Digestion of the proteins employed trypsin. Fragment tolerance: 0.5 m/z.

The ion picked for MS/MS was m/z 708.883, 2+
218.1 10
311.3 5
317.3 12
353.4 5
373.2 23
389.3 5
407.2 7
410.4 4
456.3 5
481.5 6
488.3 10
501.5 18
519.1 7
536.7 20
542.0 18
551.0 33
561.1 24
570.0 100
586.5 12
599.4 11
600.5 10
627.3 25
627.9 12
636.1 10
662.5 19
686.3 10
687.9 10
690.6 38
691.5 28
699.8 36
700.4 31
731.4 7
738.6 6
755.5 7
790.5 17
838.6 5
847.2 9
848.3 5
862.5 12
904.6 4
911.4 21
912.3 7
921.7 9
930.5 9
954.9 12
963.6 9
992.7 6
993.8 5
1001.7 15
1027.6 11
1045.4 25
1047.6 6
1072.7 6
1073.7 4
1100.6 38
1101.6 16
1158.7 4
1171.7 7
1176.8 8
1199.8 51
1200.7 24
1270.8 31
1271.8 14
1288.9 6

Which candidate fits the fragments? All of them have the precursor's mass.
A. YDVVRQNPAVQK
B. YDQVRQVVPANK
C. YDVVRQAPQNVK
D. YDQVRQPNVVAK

D, i.e. YDQVRQPNVVAK.

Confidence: very strong, 99%
Labelled peaks: [(218.1, "y2"), (317.3, "y3"), (389.3, "b3-H2O"), (407.2, "b3"), (456.3, "y8^2+"), (488.3, "b4-H2O"), (501.5, "b8^2+"), (551.0, "b9^2+"), (570.0, "y10^2+"), (636.1, "b11^2+"), (662.5, "b5"), (699.8, "parent-H2O^2+"), (738.6, "y7-NH3"), (755.5, "y7"), (790.5, "b6"), (992.7, "y9-H2O"), (1001.7, "b8"), (1072.7, "a9"), (1100.6, "b9"), (1101.6, "b9 isotope"), (1171.7, "a10"), (1199.8, "b10"), (1200.7, "b10 isotope"), (1270.8, "b11"), (1271.8, "b11 isotope")]